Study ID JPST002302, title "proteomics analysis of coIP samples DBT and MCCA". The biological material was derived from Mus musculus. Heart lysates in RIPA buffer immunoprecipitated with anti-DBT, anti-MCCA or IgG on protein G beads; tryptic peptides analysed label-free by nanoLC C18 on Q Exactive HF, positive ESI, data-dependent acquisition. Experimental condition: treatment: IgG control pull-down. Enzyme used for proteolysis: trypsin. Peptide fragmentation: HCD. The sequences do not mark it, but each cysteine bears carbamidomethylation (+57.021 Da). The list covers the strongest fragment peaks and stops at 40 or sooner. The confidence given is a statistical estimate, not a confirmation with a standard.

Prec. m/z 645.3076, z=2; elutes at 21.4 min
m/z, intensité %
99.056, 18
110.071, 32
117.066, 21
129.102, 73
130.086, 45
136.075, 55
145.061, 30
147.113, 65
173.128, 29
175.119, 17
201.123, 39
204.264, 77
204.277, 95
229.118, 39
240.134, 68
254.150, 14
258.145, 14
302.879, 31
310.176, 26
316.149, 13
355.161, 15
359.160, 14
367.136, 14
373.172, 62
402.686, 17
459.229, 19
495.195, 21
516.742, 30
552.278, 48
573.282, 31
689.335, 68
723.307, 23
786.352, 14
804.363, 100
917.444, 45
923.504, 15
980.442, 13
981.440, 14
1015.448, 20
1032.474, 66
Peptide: GSLDIDHNQYK
Posterior probability: 99%
Formula: C55H84N16O20; Calculated monoisotopic mass: 1288.6048 Da; Error: -3.2 ppm; Matched intensity: 79%; Measured neutral mass: 1288.601 Da
Fragment annotation: 147.113 (y1) | 310.176 (y2) | 552.278 (y4) | 689.335 (y5) | 804.363 (y6) | 402.686 (y6^2) | 917.444 (y7) | 459.229 (y7^2) | 1032.474 (y8) | 516.742 (y8^2) | 573.282 (y9^2) | 145.061 (b2) | 258.145 (b3) | 373.172 (b4) | 980.442 (b9) | 129.102 (y1-H2O) | 130.086 (y1-NH3) | 786.352 (y6-H2O) | 1015.448 (y8-NH3) | 240.134 (b3-H2O) | 355.161 (b4-H2O) | 117.066 (a2) | 173.128 (internal SL-CO) | 201.123 (internal SL) | 229.118 (internal LD) | 316.149 (internal SLD) | 367.136 (internal DHN) | 495.195 (internal DHNQ) | 110.071 (immonium H) | 136.075 (immonium Y) | 981.440 (b9 13C)